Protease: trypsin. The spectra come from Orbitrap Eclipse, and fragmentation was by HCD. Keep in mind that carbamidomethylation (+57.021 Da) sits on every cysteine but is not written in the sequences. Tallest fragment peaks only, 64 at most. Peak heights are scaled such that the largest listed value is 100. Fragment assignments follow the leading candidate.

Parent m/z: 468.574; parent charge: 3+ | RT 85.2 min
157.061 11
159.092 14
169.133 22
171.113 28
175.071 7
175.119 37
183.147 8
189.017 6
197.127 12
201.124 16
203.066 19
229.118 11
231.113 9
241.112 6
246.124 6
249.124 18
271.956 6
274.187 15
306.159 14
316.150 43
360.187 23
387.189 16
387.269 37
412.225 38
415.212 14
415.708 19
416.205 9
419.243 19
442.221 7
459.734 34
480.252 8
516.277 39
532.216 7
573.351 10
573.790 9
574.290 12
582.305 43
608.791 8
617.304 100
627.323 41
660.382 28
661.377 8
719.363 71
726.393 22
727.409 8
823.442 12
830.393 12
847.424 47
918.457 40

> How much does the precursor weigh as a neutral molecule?
Result 1402.700 Da; calc: (m/z − 1.00728) × 3.

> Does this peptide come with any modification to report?
No, nothing to report.

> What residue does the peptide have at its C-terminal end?
Arginine (R).

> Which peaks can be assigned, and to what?
175.12 = y1 +R; 306.16 = y2 +M; 419.24 = y3 +L; 582.31 = y4 +Y; 719.36 = y5 +H; 360.19 = y5++; 847.42 = y6 +Q; 918.46 = y7 +A; 459.73 = y7++; 516.28 = y8++ +L; 573.79 = y9++ +D; 617.30 = y10++ +S; 171.11 = b2 +GI; 830.39 = y6-NH3; 608.79 = y10-NH3++; 175.07 = internal-SD-CO; 201.12 = internal-IS; 203.07 = internal-SD; 229.12 = internal-DL; 316.15 = internal-ISD; 387.19 = internal-SDLA; 574.29 = y9++ M+1

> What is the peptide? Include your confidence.
#1 GISDLAQHYLMR (prob. 99%)